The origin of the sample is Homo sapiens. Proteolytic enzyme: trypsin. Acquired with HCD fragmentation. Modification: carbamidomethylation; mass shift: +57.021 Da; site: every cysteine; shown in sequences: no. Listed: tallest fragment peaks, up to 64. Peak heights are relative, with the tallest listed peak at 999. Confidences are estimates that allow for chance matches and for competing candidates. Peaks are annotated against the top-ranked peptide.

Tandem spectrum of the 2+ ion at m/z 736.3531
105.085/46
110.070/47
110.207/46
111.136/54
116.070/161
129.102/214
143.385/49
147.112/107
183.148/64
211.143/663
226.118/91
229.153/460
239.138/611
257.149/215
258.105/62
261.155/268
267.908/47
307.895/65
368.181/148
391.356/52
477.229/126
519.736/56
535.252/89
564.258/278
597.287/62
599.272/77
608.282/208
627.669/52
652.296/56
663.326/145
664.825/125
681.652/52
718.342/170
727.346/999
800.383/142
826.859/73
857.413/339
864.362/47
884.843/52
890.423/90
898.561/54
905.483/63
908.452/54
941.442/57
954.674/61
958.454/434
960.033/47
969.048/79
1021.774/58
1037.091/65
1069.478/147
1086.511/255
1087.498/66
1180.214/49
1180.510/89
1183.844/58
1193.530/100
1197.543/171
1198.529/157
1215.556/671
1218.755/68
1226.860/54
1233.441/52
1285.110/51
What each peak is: 147.112 -> y1+ +K, 261.155 -> y2+ +N, 477.229 -> y4+ +SE, 564.258 -> y5+ +S, 663.326 -> y6+ +V, 800.383 -> y7+ +H, 857.413 -> y8+ +G, 958.454 -> y9+ +T, 1086.511 -> y10+ +Q, 1215.556 -> y11+ +E, 608.282 -> y11++, 664.825 -> y12++ +L, 257.149 -> b2+ +[Acetyl]-TL, 908.452 -> b8+, 129.102 -> y1-H2O+, 941.442 -> y9-NH3+, 1069.478 -> y10-NH3+, 535.252 -> y10-NH3++, 1197.543 -> y11-H2O+, 1198.529 -> y11-NH3+, 599.272 -> y11-H2O++, 239.138 -> b2-H2O+, 368.181 -> b3-H2O+, 597.287 -> b5-H2O+, 890.423 -> b8-H2O+, 1193.530 -> b11-H2O+, 116.070 -> a1+, 229.153 -> a2+, 727.346 -> parent-H2O++, 110.070 -> imm(H)
Potential peptides:
1) [Acetyl]-TLEQTGHVSSENK, high
PTMs: acetylation on the N-terminus; Calculated monoisotopic mass: 1470.6951 Da; Explained intensity: 72%; Bond coverage: 11 of 12; Measured neutral mass: 1470.692 Da